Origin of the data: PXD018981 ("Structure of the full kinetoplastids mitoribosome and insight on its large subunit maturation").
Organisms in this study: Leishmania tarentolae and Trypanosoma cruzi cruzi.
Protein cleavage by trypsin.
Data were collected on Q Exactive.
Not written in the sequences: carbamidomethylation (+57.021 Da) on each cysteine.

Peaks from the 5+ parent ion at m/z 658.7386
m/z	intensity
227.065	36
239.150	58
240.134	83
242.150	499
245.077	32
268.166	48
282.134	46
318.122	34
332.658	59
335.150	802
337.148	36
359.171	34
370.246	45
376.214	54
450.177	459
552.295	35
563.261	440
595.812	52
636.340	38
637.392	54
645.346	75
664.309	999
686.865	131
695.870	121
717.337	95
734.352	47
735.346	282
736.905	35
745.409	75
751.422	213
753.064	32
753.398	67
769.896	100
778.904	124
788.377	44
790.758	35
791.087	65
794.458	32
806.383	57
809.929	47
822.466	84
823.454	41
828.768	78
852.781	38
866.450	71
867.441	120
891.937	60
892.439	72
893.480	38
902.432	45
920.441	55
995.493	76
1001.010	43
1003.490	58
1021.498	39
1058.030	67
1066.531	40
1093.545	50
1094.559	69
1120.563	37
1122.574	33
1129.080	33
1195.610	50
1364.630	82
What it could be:
1. LQKPAVVDHDSVTVEDPNRVGLNAATLDCR, 99%
Modifications: only the fixed ones
Elemental formula: C138H229N43O48S
Calculated mass: 3288.6521 Da
Protein: Uncharacterized protein (LtaPh_1507700, A0A640KDV4)
Order not shown by the fragments: L1-Q2, P4-D10, P17-G21, C29-R30
Fragment matches:
mz,ion
335.150,y2+
450.177,y3+
563.261,y4+
282.134,y4++
664.309,y5+
332.658,y5++
735.346,y6+
806.383,y7+
778.904,y14++
242.150,b2+
370.246,b3+
552.295,b10++
595.812,b11++
645.346,b12++
695.870,b13++
745.409,b14++
809.929,b15++
867.441,b16++
1129.080,b21++
753.064,b21+++
790.758,b22+++
828.768,b23+++
318.122,y2-NH3+
717.337,y6-H2O+
359.171,y6-H2O++
788.377,y7-H2O+
769.896,y14-H2O++
891.937,y16-H2O++
636.340,b12-H2O++
686.865,b13-H2O++
1120.563,b21-NH3++
227.065,int. ED-H2O
245.077,int. ED
268.166,int. PAV
753.398,b21+++ isotope
791.087,b22+++ isotope
892.439,y16-H2O++ isotope